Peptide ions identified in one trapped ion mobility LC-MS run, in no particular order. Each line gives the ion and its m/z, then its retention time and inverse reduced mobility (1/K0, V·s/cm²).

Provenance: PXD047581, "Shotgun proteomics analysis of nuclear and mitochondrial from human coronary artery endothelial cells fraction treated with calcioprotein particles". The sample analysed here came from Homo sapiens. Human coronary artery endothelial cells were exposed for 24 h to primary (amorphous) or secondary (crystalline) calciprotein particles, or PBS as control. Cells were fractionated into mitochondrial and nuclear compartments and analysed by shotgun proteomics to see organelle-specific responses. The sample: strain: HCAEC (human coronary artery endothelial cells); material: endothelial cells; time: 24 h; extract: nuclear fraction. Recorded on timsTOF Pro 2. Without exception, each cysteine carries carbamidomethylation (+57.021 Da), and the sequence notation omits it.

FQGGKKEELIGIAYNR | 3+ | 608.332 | 18.8 min | 0.884
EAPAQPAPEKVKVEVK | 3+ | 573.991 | 12.5 min | 0.861
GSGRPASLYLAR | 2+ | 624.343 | 13.2 min | 0.943
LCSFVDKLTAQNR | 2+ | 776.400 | 24.0 min | 1.020
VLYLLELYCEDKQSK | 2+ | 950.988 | 41.1 min | 1.209
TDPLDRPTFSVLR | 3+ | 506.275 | 30.2 min | 0.823
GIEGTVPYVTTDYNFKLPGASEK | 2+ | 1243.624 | 40.9 min | 1.396
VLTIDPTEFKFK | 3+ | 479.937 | 37.8 min | 0.806
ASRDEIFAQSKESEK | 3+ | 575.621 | 8.9 min | 0.860
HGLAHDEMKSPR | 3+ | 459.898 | 7.2 min | 0.816
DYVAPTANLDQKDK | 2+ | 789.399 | 15.3 min | 1.081
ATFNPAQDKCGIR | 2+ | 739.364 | 12.5 min | 1.014
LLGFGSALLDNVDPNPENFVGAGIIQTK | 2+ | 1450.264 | 52.3 min | 1.413
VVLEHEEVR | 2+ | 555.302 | 10.2 min | 0.906
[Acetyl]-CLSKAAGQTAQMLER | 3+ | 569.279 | 21.9 min | 0.810
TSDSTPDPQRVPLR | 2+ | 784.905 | 14.0 min | 1.022
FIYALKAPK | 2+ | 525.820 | 20.2 min | 0.900
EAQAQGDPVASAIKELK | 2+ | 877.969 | 28.3 min | 1.150
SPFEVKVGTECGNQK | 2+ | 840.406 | 16.2 min | 1.108
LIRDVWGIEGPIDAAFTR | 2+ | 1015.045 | 45.5 min | 1.194
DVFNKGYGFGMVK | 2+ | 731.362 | 29.9 min | 1.019
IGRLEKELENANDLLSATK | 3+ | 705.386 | 32.1 min | 0.920
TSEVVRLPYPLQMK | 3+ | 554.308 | 35.4 min | 0.821
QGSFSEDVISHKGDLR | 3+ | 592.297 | 17.3 min | 0.875
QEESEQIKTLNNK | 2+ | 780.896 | 9.2 min | 1.039
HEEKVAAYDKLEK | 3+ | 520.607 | 8.4 min | 0.853
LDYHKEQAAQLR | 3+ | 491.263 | 9.9 min | 0.811
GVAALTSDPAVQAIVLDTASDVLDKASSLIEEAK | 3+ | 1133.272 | 54.5 min | 1.105
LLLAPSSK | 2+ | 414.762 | 22.0 min | 0.762
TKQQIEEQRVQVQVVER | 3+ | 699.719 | 14.3 min | 0.942
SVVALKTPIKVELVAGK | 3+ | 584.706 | 31.3 min | 0.883
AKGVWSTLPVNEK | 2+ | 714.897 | 21.8 min | 0.998
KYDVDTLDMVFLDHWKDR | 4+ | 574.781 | 41.9 min | 0.856
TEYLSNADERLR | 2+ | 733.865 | 15.2 min | 1.011
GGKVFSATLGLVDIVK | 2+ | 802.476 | 41.3 min | 1.090
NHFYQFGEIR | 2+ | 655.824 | 21.4 min | 0.959
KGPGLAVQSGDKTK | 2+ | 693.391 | 7.4 min | 0.967
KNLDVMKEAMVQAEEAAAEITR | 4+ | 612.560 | 47.0 min | 0.891
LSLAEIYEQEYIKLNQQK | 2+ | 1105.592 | 43.1 min | 1.325
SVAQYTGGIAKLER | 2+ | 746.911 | 21.0 min | 1.049
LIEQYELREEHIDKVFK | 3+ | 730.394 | 26.7 min | 0.944
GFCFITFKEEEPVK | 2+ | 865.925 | 35.3 min | 1.131
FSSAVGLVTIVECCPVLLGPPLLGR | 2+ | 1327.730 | 53.2 min | 1.375
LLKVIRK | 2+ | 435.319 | 7.7 min | 0.816
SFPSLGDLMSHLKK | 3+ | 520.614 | 40.5 min | 0.796
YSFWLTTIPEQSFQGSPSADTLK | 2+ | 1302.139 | 48.9 min | 1.339
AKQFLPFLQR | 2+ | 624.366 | 30.9 min | 0.947
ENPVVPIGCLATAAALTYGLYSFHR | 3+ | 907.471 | 52.2 min | 1.153